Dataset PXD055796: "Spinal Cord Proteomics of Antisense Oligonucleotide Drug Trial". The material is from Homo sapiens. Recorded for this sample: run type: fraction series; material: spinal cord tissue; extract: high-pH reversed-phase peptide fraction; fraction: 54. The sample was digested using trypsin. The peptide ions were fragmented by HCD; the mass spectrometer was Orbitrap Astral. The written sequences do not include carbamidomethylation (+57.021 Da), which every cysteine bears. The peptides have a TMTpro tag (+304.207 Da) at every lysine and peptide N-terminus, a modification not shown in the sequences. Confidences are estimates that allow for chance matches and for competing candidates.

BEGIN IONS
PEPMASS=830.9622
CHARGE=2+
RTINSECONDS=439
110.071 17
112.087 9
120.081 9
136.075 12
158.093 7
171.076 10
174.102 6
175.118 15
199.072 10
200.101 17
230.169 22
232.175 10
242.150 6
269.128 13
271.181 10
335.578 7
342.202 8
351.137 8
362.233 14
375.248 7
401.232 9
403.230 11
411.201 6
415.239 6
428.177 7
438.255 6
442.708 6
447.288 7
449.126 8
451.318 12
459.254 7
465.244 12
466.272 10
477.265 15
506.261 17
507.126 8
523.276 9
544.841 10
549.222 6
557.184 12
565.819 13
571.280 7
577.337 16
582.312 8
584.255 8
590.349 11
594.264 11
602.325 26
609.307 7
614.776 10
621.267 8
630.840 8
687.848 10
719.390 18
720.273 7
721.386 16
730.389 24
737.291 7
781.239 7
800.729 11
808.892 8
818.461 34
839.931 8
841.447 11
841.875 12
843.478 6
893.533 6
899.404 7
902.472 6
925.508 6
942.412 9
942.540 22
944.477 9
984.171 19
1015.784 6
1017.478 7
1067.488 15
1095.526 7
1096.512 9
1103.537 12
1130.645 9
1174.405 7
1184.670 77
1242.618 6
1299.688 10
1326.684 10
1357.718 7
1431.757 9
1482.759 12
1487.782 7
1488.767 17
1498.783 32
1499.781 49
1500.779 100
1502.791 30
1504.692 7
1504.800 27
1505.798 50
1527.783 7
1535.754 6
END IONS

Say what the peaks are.
imm. R-17	112.087
y1-17	158.093
y1	175.118
internal LEV	342.202
b1	362.233
y3	403.230
b2-18	459.254
b2	477.265
b3	590.349
y5	602.325
b4	719.390
y6	730.389
b5	818.461
y7	843.478
y8-17	925.508
y8	942.540
b8	1130.645
y10	1184.670
y11	1299.688

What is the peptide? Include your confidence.
GDLEVLQAQVER
Probability correct: 0.99

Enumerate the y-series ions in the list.
y1, y3, y5, y6, y7, y8, y10 and y11.

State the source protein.
Transient receptor potential cation channel subfamily M member 4 (TRPM4, Q8TD43), residues 342 to 353.